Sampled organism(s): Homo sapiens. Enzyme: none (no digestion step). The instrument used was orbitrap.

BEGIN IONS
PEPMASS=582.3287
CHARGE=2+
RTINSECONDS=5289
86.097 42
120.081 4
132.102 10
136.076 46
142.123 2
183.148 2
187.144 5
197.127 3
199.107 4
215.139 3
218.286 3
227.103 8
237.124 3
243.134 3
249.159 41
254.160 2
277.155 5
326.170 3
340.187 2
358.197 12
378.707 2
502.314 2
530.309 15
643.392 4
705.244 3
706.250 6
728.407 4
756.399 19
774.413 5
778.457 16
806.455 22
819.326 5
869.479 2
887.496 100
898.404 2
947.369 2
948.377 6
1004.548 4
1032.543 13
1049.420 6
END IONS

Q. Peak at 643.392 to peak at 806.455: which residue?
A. The separation is 163.063, consistent with tyrosine (Y) at residue mass 163.063.

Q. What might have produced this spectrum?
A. LYPRLYPEL
Assignment confidence: 99%
Competing matches: none close

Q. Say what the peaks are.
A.
  86.097 Imm-L/I
  132.102 y1
  136.076 Imm-Y
  199.107 internal PE-CO
  227.103 internal PE
  243.134 y2-H2O
  249.159 a2
  254.160 internal PR
  277.155 b2
  340.187 y3-H2O
  358.197 y3
  502.314 a4
  530.309 b4
  643.392 b5
  756.399 internal PRLYPE
  778.457 a6
  806.455 b6
  869.479 y7-H2O
  887.496 y7
  1032.543 b8

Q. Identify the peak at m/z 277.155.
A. The peak at m/z 277.155 is the ion b2, which here means the first 2 residues (LY), charge 1+.

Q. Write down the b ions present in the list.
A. b2, b4, b5, b6 and b8.

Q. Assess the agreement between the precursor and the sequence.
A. Referenced to the computed m/z of 582.3266, the error is +3.6 ppm.